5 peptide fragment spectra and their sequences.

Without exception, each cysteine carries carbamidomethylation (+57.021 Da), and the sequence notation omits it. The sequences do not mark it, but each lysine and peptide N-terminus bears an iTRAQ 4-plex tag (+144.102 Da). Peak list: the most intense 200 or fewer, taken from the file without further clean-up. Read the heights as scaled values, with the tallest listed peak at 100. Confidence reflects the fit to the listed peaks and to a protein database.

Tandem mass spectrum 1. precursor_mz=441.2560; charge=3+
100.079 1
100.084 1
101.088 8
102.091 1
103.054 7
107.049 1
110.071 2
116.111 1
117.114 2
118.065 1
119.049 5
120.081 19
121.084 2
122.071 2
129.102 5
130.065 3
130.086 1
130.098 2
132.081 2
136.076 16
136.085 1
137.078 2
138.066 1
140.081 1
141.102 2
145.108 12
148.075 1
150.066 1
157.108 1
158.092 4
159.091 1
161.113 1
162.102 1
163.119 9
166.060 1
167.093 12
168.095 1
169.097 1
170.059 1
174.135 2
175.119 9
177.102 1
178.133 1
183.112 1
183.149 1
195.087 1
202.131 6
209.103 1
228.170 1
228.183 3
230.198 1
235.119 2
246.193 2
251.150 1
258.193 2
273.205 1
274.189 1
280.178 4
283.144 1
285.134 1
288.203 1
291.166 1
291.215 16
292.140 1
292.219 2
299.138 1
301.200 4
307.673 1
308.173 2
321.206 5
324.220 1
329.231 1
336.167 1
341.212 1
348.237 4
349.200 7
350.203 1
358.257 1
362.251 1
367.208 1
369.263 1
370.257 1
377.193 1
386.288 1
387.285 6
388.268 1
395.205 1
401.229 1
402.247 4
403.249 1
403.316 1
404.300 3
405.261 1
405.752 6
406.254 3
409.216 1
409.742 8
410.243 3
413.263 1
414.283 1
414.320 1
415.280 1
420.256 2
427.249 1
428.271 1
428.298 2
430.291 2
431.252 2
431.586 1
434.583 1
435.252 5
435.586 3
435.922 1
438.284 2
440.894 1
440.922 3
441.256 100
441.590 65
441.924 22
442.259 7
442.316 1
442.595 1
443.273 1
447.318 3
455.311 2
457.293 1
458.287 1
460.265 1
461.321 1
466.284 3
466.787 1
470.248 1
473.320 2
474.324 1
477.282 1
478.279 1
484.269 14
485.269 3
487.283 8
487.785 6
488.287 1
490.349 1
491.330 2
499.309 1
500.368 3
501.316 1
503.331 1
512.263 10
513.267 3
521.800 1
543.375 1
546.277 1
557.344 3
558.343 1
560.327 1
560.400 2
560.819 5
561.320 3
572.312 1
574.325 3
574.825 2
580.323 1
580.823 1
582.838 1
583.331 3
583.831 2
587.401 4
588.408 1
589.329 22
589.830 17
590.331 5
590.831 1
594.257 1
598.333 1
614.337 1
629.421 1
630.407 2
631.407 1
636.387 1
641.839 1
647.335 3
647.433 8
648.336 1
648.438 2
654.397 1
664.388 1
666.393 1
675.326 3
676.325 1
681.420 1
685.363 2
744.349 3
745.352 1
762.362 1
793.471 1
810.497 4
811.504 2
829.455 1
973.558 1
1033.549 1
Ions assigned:
* 441.256 = parent³⁺
* 441.590 = parent³⁺+i
* 441.924 = parent³⁺+2i
* 120.081 = imm(F)
* 136.076 = imm(Y)
* 484.269 = a3
* 145.108 = tag ion
* 512.263 = b3
* 175.119 = y1
* 487.283 = y6²⁺
* 647.433 = y4
* 349.200 = b2
* 442.259 = parent³⁺+3i
* 202.131 = b1
* 487.785 = y6²⁺+i
* 405.752 = y5²⁺
* 321.206 = a2
* 560.819 = y7²⁺
* 435.252 = parent-H2O³⁺
* 810.497 = y5
* 158.092 = y1-NH3
* 447.318 = y2
* 435.586 = parent-H2O³⁺+i
* 485.269 = a3+i
* 744.349 = b5-H2O
* 675.326 = b4
* 561.320 = y7²⁺+i
* 647.335 = a4
* 513.267 = b3+i
* 406.254 = y5²⁺+i
* 574.325 = b7²⁺
* 174.135 = a1
* 648.438 = y4+i
* 560.400 = y3
* 473.320 = internal-SLK
* 121.084 = imm(F)+i
* 455.311 = internal-SLK-H2O
* 630.407 = y4-NH3
* 811.504 = y5+i
* 117.114 = reporter ion
* 574.825 = b7²⁺+i
* 430.291 = y2-NH3
* 137.078 = imm(Y)+i
* 324.220 = y4²⁺
* 636.387 = internal-YSLK
* 762.362 = b5
* 488.287 = y6²⁺+2i
* 676.325 = b4+i
* 629.421 = y4-H2O
* 474.324 = internal-SLK+i
* 435.922 = parent-H2O³⁺+2i
* 793.471 = y5-NH3
* 350.203 = b2+i
* 973.558 = y6
* 543.375 = y3-NH3
* 648.336 = a4+i
* 745.352 = b5-H2O+i
* 157.108 = y1-H2O
* 116.111 = reporter ion
* 478.279 = y6-H2O²⁺
* 631.407 = y4-NH3+i
Best match: GFYYSLKR (confidence 99%)
Modified residues: only the fixed ones
Elemental formula: C58[13C]6H96N14[15N]2O14
Error: +2.1 ppm
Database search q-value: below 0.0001
Protein's organism: Homo sapiens
Residues whose order the peaks leave open: none

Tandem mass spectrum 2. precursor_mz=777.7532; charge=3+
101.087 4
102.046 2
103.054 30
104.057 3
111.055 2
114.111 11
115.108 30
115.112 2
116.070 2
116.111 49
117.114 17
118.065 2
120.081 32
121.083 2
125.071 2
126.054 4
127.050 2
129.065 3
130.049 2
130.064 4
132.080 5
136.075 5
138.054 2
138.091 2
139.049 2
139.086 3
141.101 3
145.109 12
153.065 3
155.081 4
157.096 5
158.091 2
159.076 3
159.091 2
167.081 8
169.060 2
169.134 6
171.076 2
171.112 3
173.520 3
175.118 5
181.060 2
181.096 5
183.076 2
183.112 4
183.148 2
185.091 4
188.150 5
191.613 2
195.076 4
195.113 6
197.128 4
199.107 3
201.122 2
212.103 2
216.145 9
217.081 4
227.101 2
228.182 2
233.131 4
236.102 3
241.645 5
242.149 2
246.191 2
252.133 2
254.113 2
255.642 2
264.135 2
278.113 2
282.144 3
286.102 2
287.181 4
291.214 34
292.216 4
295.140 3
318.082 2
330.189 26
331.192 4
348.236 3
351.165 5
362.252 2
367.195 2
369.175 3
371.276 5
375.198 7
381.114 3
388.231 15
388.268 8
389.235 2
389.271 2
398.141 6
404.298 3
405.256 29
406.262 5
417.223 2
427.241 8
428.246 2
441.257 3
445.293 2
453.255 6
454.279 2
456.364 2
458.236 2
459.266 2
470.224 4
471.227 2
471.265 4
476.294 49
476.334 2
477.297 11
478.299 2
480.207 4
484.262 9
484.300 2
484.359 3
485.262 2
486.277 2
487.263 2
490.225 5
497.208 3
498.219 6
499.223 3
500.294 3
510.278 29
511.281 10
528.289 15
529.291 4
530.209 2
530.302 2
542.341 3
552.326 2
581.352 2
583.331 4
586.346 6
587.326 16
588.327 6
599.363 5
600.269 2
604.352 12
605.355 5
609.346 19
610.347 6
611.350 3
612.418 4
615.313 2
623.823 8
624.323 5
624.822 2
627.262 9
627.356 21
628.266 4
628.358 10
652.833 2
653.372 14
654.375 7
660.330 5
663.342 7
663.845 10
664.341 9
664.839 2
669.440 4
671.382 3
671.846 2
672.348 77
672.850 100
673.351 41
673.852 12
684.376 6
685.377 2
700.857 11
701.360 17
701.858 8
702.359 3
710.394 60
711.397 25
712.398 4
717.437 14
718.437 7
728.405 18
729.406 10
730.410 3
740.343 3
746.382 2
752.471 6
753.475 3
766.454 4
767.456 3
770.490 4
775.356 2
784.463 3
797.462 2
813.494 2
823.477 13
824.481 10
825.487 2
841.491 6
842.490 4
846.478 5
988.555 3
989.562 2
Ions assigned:
* 672.850 = y11²⁺+i
* 672.348 = y11²⁺
* 710.394 = b6-H2O
* 476.294 = y3
* 116.111 = reporter ion
* 673.351 = y11²⁺+2i
* 291.214 = y1
* 120.081 = imm(F)
* 115.108 = reporter ion
* 510.278 = b4-H2O
* 405.256 = y2
* 330.189 = b2
* 711.397 = b6-H2O+i
* 627.356 = b5
* 609.346 = b5-H2O
* 728.405 = b6
* 117.114 = reporter ion
* 587.326 = y4-NH3
* 528.289 = b4
* 388.231 = y2-NH3
* 717.437 = y5
* 823.477 = b7-H2O
* 604.352 = y4
* 145.109 = tag ion
* 673.852 = y11²⁺+3i
* 477.297 = y3+i
* 114.111 = reporter ion
* 729.406 = b6+i
* 511.281 = b4-H2O+i
* 663.845 = y11-H2O²⁺+i
* 824.481 = b7-H2O+i
* 628.358 = b5+i
* 627.262 = internal-PPSSEE
* 664.341 = y11-H2O²⁺+2i
* 216.145 = b1
* 167.081 = internal-PS-H2O
* 427.241 = b3
* 623.823 = y10²⁺
* 663.342 = y11-H2O²⁺
* 718.437 = y5+i
* 610.347 = b5-H2O+i
* 498.219 = internal-PPSSE
* 195.113 = internal-PP
* 841.491 = b7
* 588.327 = y4-NH3+i
* 406.262 = y2+i
* 181.096 = internal-PT-H2O
* 157.096 = internal-PS-CO
* 624.323 = y10²⁺+i
* 599.363 = a5
* 846.478 = y6
* 605.355 = y4+i
* 188.150 = a1
* 712.398 = b6-H2O+2i
* 183.112 = internal-TV-H2O
* 628.266 = internal-PPSSEE+i
* 529.291 = b4+i
* 185.091 = internal-PS
* 331.192 = b2+i
* 842.490 = b7+i
* 292.216 = y1+i
* 217.081 = internal-SE
* 171.112 = internal-PT-CO
* 369.175 = internal-PPSS
* 282.144 = internal-PPS
* 730.410 = b6+2i
* 500.294 = a4
* 611.350 = b5-H2O+2i
* 499.223 = internal-PPSSE+i
* 199.107 = internal-PT
* 988.555 = b8
* 459.266 = y3-NH3
* 212.103 = internal-NP
* 121.083 = imm(F)+i
* 825.487 = b7-H2O+2i
* 389.235 = y2-NH3+i
* 428.246 = b3+i
* 242.149 = internal-LQ
* 813.494 = a7
* 478.299 = y3+2i
* 624.822 = y10²⁺+2i
* 989.562 = b8+i
* 201.122 = internal-TV
* 530.209 = internal-PSSEE
* 615.313 = y10-NH3²⁺
* 115.112 = reporter ion
* 264.135 = internal-PPS-H2O
* 664.839 = y11-H2O²⁺+3i
Best match: ANPTVTLFPPSSEELQANK (confidence 99%)
Modified residues: only the fixed ones
Elemental formula: C98[13C]6H167N25[15N]2O33
Error: +0.7 ppm
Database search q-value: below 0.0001
Residues whose order the peaks leave open: P10-E13

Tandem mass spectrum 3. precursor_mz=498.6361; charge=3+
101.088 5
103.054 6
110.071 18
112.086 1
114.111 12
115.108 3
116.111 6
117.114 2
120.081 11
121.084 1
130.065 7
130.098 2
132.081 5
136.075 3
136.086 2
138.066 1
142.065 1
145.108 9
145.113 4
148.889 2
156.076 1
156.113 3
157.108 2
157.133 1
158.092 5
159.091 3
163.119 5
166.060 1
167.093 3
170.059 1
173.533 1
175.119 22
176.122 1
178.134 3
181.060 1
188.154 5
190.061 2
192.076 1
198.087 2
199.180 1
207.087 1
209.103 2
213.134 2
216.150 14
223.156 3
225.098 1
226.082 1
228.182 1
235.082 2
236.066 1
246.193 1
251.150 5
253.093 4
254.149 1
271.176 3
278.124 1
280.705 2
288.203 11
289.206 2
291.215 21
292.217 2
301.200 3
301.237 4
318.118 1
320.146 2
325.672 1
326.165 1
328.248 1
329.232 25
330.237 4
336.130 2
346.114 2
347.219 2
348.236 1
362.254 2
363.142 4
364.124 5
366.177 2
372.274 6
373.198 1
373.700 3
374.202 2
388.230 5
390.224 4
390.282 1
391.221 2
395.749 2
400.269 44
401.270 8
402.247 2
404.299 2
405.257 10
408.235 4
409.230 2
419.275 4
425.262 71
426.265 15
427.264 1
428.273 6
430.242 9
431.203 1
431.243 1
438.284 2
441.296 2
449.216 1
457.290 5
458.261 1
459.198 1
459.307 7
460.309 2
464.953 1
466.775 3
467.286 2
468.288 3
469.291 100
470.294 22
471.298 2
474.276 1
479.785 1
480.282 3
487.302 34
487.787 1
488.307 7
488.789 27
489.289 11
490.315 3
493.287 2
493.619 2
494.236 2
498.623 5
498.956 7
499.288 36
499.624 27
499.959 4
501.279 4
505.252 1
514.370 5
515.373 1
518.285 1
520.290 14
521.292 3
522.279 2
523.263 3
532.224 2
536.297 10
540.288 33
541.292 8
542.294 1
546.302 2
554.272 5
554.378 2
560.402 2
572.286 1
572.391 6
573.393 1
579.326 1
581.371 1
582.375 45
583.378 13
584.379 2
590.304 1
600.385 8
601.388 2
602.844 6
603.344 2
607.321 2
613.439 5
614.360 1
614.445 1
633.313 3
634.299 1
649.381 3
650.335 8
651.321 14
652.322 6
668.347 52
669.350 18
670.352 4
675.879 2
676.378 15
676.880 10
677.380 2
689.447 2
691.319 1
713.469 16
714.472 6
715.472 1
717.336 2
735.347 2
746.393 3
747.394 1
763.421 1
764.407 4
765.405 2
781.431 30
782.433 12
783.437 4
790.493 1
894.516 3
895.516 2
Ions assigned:
* 469.291 = b4-H2O
* 425.262 = y3
* 668.347 = y5
* 582.375 = b5-H2O
* 400.269 = b3
* 487.302 = b4
* 540.288 = y4
* 781.431 = y6
* 329.232 = b2
* 175.119 = y1
* 470.294 = b4-H2O+i
* 669.350 = y5+i
* 110.071 = imm(H)
* 713.469 = b6
* 426.265 = y3+i
* 651.321 = y5-NH3
* 216.150 = b1
* 583.378 = b5-H2O+i
* 114.111 = reporter ion
* 782.433 = y6+i
* 288.203 = y2
* 145.108 = tag ion
* 541.292 = y4+i
* 600.385 = b5
* 650.335 = y5-H2O
* 401.270 = b3+i
* 488.307 = b4+i
* 459.307 = a4
* 714.472 = b6+i
* 572.391 = a5
* 116.111 = reporter ion
* 652.322 = y5-NH3+i
* 372.274 = a3
* 188.154 = a1
* 251.150 = internal-HI
* 158.092 = y1-NH3
* 253.093 = internal-DH
* 408.235 = y3-NH3
* 764.407 = y6-NH3
* 330.237 = b2+i
* 301.237 = a2
* 783.437 = y6+2i
* 670.352 = y5+2i
* 894.516 = y7
* 223.156 = internal-HI-CO
* 271.176 = y2-NH3
* 115.108 = reporter ion
* 523.263 = y4-NH3
* 391.221 = y6²⁺
* 471.298 = b4-H2O+2i
* 522.279 = y4-H2O
* 494.236 = internal-LQDH
* 601.388 = b5+i
* 366.177 = internal-DHI
* 584.379 = b5-H2O+2i
* 289.206 = y2+i
* 895.516 = y7+i
* 213.134 = y3²⁺
* 117.114 = reporter ion
* 157.108 = y1-H2O
* 765.405 = y6-NH3+i
* 460.309 = a4+i
* 225.098 = internal-DH-CO
* 715.472 = b6+2i
* 542.294 = y4+2i
* 112.086 = imm(R-NH3)
* 325.672 = y5-H2O²⁺
* 763.421 = y6-H2O
* 326.165 = y5-NH3²⁺
* 427.264 = y3+2i
* 176.122 = y1+i
* 573.393 = a5+i
Best match: ALASILLQDHIR (confidence 99%)
Modified residues: only the fixed ones
Elemental formula: C64[13C]3H116N19[15N]O18
Error: +1.2 ppm
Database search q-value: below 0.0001
Protein's organism: Homo sapiens
Residues whose order the peaks leave open: none

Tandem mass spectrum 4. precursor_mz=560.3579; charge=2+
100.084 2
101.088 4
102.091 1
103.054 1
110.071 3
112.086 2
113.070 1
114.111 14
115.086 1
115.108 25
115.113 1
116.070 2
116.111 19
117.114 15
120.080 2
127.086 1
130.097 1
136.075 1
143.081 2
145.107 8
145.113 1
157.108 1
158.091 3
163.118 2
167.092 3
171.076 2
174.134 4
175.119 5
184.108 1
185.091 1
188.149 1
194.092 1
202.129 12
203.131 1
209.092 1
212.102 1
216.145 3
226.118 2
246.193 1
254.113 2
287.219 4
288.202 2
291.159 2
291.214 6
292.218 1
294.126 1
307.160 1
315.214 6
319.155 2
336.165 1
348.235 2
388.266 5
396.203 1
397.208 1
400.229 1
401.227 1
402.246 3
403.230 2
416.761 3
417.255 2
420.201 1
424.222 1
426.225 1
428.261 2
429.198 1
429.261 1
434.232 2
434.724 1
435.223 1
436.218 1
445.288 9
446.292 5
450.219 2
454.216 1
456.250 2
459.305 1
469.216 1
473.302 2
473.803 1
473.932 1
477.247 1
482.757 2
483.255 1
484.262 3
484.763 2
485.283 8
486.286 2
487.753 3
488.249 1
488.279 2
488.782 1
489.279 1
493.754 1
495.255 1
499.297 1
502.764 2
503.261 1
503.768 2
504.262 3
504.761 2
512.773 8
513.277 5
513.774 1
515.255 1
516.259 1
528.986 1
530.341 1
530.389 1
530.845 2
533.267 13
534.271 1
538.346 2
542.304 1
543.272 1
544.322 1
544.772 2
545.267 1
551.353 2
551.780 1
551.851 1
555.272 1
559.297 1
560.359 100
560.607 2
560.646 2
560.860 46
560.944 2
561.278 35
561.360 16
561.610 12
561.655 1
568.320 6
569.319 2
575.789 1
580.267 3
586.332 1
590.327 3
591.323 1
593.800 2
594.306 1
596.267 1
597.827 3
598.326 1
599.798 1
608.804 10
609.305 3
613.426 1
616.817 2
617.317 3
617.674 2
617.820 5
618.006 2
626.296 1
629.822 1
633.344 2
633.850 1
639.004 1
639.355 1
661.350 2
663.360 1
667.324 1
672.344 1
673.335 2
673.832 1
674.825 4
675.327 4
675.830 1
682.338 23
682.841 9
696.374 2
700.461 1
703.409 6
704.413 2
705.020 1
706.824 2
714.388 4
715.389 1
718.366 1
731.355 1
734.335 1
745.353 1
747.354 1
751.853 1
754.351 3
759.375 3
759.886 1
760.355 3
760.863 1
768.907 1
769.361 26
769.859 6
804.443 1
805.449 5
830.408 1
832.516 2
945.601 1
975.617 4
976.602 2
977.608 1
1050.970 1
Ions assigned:
* 560.359 = parent²⁺
* 560.860 = parent²⁺+i
* 115.108 = reporter ion
* 116.111 = reporter ion
* 561.360 = parent²⁺+2i
* 117.114 = reporter ion
* 114.111 = reporter ion
* 703.409 = y6
* 175.119 = y1
* 416.761 = b5²⁺
* 158.091 = y1-NH3
* 590.327 = y5
* 402.246 = y3
* 832.516 = b5
* 112.086 = imm(R-NH3)
* 704.413 = y6+i
* 473.302 = b6²⁺
* 551.353 = parent-H2O²⁺
* 288.202 = y2
* 551.851 = parent-H2O²⁺+i
* 115.113 = reporter ion
* 613.426 = b3-H2O
* 530.389 = b2
* 700.461 = b4-H2O
* 157.108 = y1-H2O
* 473.803 = b6²⁺+i
* 945.601 = b6
Best match: KLTSNLR (confidence 90%)
Modified residues: only the fixed ones
Elemental formula: C43[13C]6H90N14[15N]2O13
Error: -0.2 ppm
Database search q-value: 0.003
Residues whose order the peaks leave open: T3-S4

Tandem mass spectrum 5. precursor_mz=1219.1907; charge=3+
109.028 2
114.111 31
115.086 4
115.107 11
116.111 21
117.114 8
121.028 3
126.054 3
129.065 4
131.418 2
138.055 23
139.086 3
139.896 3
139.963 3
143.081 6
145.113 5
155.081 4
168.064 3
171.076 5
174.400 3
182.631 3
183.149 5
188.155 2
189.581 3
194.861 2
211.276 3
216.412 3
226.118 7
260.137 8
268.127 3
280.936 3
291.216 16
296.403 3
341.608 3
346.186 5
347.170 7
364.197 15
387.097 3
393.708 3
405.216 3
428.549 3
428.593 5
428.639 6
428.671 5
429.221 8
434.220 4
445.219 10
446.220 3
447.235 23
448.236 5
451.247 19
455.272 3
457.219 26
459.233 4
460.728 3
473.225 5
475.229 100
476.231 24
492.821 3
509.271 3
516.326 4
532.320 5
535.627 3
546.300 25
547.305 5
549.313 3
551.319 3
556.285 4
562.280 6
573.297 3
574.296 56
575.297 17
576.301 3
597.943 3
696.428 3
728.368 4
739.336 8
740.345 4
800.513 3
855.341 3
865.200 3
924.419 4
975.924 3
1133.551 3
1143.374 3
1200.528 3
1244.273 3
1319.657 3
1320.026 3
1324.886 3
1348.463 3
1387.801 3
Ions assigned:
* 475.229 = b3
* 574.296 = b4
* 114.111 = reporter ion
* 457.219 = b3-H2O
* 546.300 = a4
* 476.231 = b3+i
* 447.235 = a3
* 116.111 = reporter ion
* 451.247 = y2
* 575.297 = b4+i
* 291.216 = y1
* 115.107 = reporter ion
* 117.114 = reporter ion
* 260.137 = b1
* 739.336 = y4
* 226.118 = internal-PQ
* 347.170 = b2
* 143.081 = internal-AA
* 562.280 = y3-NH3
* 547.305 = a4+i
* 448.236 = a3+i
* 924.419 = y6
* 155.081 = internal-PG
* 740.345 = y4+i
* 556.285 = b4-H2O
* 728.368 = b6
* 115.086 = internal-AA-CO
* 434.220 = y2-NH3
* 129.065 = internal-AG
* 576.301 = b4+2i
Best match: DSQVPGPIGCNCDPQGSVSSQCDAAGQCQCK (confidence 90%)
Modified residues: only the fixed ones
Elemental formula: C137[13C]6H231N45[15N]2O55S5
Error: +0.9 ppm
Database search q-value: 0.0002
Protein's organism: Homo sapiens
Residues whose order the peaks leave open: P5-G6, P7-A25, G26-Q27, C28-Q29

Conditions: The origin of the sample is Homo sapiens. The sample: material: brain vessel tissue; groups in itraq mix: control and three intracranial aneurysm subgroups (pooled). The proteins were cleaved with trypsin. Mass spectrometer LTQ Orbitrap, fragmentation HCD.